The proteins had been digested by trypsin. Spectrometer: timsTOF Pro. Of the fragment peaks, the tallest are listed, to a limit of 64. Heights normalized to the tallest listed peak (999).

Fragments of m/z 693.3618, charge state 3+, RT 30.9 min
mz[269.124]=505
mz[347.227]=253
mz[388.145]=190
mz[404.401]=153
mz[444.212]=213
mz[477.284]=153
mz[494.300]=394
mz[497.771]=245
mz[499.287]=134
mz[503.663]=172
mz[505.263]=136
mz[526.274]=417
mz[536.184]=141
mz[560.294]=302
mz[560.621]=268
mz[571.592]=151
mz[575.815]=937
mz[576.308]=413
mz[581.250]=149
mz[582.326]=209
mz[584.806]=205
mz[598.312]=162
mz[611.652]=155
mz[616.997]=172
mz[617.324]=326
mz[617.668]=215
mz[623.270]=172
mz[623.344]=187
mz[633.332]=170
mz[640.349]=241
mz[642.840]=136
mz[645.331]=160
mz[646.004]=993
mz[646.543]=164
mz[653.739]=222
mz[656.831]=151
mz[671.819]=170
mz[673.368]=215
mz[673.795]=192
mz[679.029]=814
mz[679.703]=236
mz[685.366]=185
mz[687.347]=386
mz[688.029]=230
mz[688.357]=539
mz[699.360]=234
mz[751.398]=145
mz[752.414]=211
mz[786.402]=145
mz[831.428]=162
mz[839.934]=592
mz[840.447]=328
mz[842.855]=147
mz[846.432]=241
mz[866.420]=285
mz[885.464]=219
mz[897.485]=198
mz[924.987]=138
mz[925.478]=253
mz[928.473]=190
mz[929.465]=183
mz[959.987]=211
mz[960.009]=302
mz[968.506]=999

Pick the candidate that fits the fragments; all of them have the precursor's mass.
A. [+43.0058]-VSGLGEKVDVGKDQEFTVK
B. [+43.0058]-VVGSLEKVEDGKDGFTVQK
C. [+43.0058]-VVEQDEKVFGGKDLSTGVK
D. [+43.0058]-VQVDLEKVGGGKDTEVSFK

Candidate A, [+43.0058]-VSGLGEKVDVGKDQEFTVK.

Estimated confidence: 85%
Fragment assignments: 347.23 y3 | 494.30 y4 | 623.34 y5 | 751.40 y6 | 866.42 y7 | 497.77 y8^2 | 526.27 y9^2 | 575.82 y10^2 | 633.33 y11^2 | 839.93 y15^2 | 924.99 y17^2 | 617.00 y17^3 | 968.51 y18^2 | 646.00 y18^3 | 928.47 b9 | 831.43 y15-NH3^2 | 959.99 y18-NH3^2 | 269.12 b3-H2O | 505.26 b10-H2O^2 | 598.31 b12-NH3^2 | 687.35 p-H2O^3